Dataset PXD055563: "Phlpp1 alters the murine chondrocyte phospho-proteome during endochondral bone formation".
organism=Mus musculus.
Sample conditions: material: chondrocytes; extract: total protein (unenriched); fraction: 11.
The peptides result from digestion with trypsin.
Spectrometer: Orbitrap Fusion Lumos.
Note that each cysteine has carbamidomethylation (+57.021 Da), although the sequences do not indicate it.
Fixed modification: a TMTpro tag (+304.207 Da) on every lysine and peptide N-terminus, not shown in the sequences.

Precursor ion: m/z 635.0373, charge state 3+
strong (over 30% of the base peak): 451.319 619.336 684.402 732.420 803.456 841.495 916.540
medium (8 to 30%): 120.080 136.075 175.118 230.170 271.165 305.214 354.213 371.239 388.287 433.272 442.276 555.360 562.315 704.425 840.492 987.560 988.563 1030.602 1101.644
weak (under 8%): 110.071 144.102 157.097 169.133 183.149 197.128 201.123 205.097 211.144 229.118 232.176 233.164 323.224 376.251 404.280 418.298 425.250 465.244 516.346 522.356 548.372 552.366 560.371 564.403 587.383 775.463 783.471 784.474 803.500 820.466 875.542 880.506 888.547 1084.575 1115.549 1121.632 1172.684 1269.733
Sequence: QEGLALFGVELAPVR (99%)
PTMs: only the fixed ones
Elemental formula: C81[13C]7H144N20[15N]2O24
Error: +0.1 ppm
Backbone bonds with an ion: 13 of 14
Source protein: Pre-B-cell leukemia transcription factor-interacting protein 1 (Pbxip1, Q3TVI8)
Organism: Mus musculus
Peak identities:
120.080	imm(F)
157.097	int GV
169.133	int PV-CO
175.118	y1
197.128	int PV
201.123	int VE-CO
205.097	int FG
229.118	int VE
305.214	whole tag
354.213	y3-NH3
371.239	y3
425.250	y4-NH3
433.272	b1
442.276	y4
555.360	y5
562.315	b2
619.336	b3
684.402	y6
704.425	a4
732.420	b4
775.463	a5
783.471	y7
803.456	b5
840.492	y8
888.547	a6
916.540	b6
987.560	y9